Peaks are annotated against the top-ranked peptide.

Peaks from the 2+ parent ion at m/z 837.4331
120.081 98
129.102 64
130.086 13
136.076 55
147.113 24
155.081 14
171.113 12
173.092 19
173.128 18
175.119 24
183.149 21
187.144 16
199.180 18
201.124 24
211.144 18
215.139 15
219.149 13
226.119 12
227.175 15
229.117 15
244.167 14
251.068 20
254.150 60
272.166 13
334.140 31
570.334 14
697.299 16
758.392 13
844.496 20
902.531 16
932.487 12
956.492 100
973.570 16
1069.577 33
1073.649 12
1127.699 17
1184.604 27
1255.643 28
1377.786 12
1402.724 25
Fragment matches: 120.081 (imm F), 129.102 (y1-H2O), 130.086 (y1-NH3), 136.076 (imm Y), 147.113 (y1), 155.081 (b2-H2O), 173.092 (b2), 173.128 (int TV-CO), 183.149 (int LP-CO), 201.124 (int TV), 211.144 (int LP), 229.117 (int DL), 244.167 (a3), 254.150 (b3-H2O), 334.140 (int FAD), 570.334 (y4), 697.299 (int PTGMFY), 758.392 (y6), 956.492 (y8), 1069.577 (y9), 1184.604 (y10), 1255.643 (y11)
First choice: ATVFADLPTGMFYLK
Match confidence: 0.99
Mods: none
Formula: C80H120N16O21S
Calculated mass: 1672.8535 Da
Error: -1.1 ppm
Intensity explained: 72%
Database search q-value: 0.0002

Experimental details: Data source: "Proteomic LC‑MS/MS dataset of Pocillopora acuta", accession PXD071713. Sample origin: Pocillopora acuta. Enzymatic digestion was performed using trypsin. How were the spectra acquired? On Q Exactive HF, using HCD.